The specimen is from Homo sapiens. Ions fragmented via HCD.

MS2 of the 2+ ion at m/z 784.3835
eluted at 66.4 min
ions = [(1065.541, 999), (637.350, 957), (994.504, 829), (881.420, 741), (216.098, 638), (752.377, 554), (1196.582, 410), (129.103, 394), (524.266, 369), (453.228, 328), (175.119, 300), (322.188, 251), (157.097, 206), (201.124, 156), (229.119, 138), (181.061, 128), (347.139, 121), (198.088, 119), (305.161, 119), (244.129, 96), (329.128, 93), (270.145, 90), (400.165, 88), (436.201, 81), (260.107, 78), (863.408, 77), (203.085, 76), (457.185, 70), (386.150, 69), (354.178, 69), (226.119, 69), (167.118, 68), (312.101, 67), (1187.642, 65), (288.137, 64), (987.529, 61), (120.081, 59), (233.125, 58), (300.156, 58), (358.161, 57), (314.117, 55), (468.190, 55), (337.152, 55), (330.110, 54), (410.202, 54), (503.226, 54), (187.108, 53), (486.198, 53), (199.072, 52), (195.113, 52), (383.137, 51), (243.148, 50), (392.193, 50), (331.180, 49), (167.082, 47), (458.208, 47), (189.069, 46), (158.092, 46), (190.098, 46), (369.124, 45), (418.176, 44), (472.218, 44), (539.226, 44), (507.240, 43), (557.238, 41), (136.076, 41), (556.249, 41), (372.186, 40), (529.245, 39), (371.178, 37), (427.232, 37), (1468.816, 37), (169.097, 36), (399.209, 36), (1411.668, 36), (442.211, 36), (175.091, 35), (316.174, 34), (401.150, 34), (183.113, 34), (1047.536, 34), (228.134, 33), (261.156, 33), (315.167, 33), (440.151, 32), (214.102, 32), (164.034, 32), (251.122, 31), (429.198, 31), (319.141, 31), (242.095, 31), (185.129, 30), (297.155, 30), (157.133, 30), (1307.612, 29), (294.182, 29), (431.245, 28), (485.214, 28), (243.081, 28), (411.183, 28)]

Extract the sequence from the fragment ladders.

Taking the precursor at m/z 784.3835 with its charge of 2+, we get a neutral mass of 1566.752 Da.

The y series goes from the C-terminus, and its starting value is water plus a proton (19.018):
y1 175.119: +156.101 = R
y2 322.188: +147.069 = F
y3 453.228: +131.040 = M
y4 524.266: +71.038 = A
y5 637.350: +113.084 = L/I
y6 752.377: +115.027 = D
y7 881.420: +129.043 = E
y8 994.504: +113.084 = L/I
y9 1065.541: +71.037 = A
y10 1196.582: +131.041 = M
y12 1411.668: +215.086 = possibly N + T, or Q + S
Gap from the last y ion to MH+: 156.09 = possibly R, or G + V

b ladder, starting at 1.007 for a proton, read from the N-terminus:
b ion 157.097: +156.090 = possibly R, or G + V
b ion 244.129: +87.032 = S
b ion 372.186: +128.057 = Q
b ion 503.226: +131.040 = M

Sequence with mass gaps: [156.090 Da]SQMALEDLAMFR. L = Leu or Ile.

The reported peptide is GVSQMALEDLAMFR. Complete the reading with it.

156.090 Da is GV, whose residues add up to 156.090.
Calculated mass 1566.753 Da; observed 1566.752 Da.

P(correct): 99%
Assigned peaks: 175.12 y1, 322.19 y2, 453.23 y3, 524.27 y4, 637.35 y5, 752.38 y6, 881.42 y7, 994.50 y8, 1065.54 y9, 1196.58 y10, 1411.67 y12, 157.10 b2, 244.13 b3, 372.19 b4, 503.23 b5, 158.09 y1-NH3, 305.16 y2-NH3, 436.20 y3-NH3, 507.24 y4-NH3, 863.41 y7-H2O, 1047.54 y9-H2O, 1307.61 y11-NH3, 226.12 b3-H2O, 354.18 b4-H2O, 485.21 b5-H2O, 486.20 b5-NH3, 557.24 b6-NH3, 129.10 a2, 157.13 internal-AL-CO, 169.10 internal-VS-H2O, 175.09 internal-MA-CO, 185.13 internal-AL, 187.11 internal-VS, 198.09 internal-SQ-H2O, 201.12 internal-DL-CO, 203.09 internal-MA, 216.10 internal-SQ, 229.12 internal-DL, 260.11 internal-QM, 297.16 internal-VSQ-H2O, 300.16 internal-DLA, 315.17 internal-VSQ, 329.13 internal-SQM-H2O, 347.14 internal-SQM, 358.16 internal-LED, 418.18 internal-SQMA, 429.20 internal-ALED, 120.08 immonium F